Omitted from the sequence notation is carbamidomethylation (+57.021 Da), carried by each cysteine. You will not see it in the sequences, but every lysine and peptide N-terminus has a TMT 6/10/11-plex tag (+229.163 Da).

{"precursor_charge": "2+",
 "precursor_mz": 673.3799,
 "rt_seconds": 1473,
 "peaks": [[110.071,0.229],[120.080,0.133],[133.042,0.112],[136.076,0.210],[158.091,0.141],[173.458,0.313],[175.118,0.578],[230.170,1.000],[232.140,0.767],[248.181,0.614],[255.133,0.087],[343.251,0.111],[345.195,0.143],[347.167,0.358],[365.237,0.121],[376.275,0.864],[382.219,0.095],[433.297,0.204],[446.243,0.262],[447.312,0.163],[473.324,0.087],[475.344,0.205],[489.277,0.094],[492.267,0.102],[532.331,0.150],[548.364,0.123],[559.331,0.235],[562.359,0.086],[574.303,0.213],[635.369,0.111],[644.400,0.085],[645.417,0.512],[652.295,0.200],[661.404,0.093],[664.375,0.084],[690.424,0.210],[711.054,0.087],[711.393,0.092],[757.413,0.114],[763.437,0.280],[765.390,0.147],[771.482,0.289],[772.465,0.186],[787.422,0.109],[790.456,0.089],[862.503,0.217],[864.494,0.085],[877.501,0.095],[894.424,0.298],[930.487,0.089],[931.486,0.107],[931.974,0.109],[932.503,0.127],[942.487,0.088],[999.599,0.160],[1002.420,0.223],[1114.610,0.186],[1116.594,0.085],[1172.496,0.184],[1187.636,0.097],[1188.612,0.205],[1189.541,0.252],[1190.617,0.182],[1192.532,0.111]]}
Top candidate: SEILVIDDGR (prob. 0.99)
Mods: only the fixed ones | Chemical formula: C55[13C]4H101N14[15N]O20 | Theoretical neutral mass: 1344.7452 Da | Backbone bonds with an ion: 6 of 9 | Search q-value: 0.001 | Observed mass: 1344.745 Da | Stretches of unproven order: S1-E2, L4-V5, I6-D7
What each peak is: 158.091: y_1-NH3, 175.118: y_1, 230.170: tag ion, 232.140: y_2, 347.167: y_3, 446.243: b_2, 559.331: b_3, 664.375: parent-H2O^2+, 771.482: b_5, 787.422: y_7, 999.599: b_7, 1114.610: b_8

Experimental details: Source species: Arabidopsis thaliana. Sample conditions: material: seedling. Proteolytic enzyme: trypsin. The fragmentation method was HCD, and the measurements were made on Q Exactive.